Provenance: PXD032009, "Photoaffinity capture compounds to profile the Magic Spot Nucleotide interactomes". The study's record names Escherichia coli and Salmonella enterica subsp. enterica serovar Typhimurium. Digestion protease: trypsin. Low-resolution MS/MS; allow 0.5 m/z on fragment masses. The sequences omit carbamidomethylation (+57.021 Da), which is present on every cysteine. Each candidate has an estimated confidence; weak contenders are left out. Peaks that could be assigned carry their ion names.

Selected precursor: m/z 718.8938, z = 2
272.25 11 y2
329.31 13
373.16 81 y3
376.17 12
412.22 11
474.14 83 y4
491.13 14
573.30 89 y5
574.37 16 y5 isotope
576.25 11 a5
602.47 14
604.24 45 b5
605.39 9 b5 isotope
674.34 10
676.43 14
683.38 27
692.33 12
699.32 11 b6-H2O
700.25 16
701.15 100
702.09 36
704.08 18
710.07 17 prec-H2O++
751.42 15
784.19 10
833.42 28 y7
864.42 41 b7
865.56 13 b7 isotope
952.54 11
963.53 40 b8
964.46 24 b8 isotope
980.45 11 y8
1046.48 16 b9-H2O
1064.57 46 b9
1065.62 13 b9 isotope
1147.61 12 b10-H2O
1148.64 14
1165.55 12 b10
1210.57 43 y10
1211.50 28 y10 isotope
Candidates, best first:
  LIDDFLFVTTPR (0.99)
Modified residues: none
Elemental formula: C68H105N15O19
Precursor mass error: +1.3 ppm
Share of listed intensity explained: 67%
Bonds covered: 7 of 11
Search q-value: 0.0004
Precursor neutral mass: 1435.773 Da